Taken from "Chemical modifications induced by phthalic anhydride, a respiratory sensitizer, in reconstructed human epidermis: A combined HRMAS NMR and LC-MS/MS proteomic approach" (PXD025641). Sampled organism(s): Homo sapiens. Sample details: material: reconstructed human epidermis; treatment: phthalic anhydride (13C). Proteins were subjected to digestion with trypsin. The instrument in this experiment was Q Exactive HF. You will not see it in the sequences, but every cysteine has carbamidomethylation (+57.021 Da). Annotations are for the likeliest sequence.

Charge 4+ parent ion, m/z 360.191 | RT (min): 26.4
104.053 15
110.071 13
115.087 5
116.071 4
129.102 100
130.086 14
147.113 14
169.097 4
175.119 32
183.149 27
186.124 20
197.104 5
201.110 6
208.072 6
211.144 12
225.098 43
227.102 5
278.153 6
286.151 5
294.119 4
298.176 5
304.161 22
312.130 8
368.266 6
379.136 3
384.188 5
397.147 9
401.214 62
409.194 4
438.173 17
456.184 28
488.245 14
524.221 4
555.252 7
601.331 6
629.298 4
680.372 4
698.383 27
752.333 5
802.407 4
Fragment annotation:
110.071: imm H
175.119: y1
183.149: int PL-CO
186.124: int GK
197.104: a2
201.110: y3(2+)
211.144: int PL
225.098: b2
227.102: int PE
286.151: y2-H2O
294.119: b3-H2O
298.176: int PLS
304.161: y2
312.130: b3
384.188: y3-NH3
401.214: y3
438.173: b5-H2O
456.184: b5
488.245: y4
555.252: b6
601.331: y5
680.372: y6-H2O
698.383: y6
Ranking: {"SHSSGVGKPLSPER": "near certain, 99%"}
Calculated monoisotopic mass: 1436.7372 Da | Explained intensity: 65% | Bonds covered: 10 of 13 | Source protein: Histidine ammonia-lyase (HAL, P42357) | Position in protein: 193-206 | Organism: Homo sapiens | Residues whose order the peaks leave open: S1-H2, S4-G5, G7-K8